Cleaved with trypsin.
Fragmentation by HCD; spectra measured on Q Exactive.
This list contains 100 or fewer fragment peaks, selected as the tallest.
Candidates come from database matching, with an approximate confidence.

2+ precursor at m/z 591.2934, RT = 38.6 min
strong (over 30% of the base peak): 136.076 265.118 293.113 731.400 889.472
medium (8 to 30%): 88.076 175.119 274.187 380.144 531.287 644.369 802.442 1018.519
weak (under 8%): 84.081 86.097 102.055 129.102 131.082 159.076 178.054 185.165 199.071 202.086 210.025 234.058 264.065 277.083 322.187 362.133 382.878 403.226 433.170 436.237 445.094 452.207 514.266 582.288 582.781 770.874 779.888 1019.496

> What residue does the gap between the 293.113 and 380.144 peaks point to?
Between the peaks lies a gap of 87.031, matching serine (S), for which the residue mass is 87.032.

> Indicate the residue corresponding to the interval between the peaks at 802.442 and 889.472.
Measured gap 87.030 versus residue mass 87.032: a match to serine (S).

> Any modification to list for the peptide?
Modifications to report: none.

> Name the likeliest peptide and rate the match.
YESASLQEVR [0.99]

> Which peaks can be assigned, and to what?
imm. L/I: 86.10
imm. E: 102.06
SA-CO internal: 131.08
imm. Y: 136.08
SA internal: 159.08
y1: 175.12
a2: 265.12
y2: 274.19
b2: 293.11
b3-H2O: 362.13
b3: 380.14
y3: 403.23
b4-H2O: 433.17
y8-H2O 2+: 436.24
y4-NH3: 514.27
y4: 531.29
p-H2O 2+: 582.29
p-NH3 2+: 582.78
y5: 644.37
y6: 731.40
y7: 802.44
y8: 889.47
y9: 1018.52

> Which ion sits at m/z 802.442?
For m/z 802.442, the assignment is y7: the last 7 residues (ASLQEVR), charge 1+.

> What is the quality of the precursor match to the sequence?
m/z calculated: 591.2935. Resulting error: -0.1 ppm.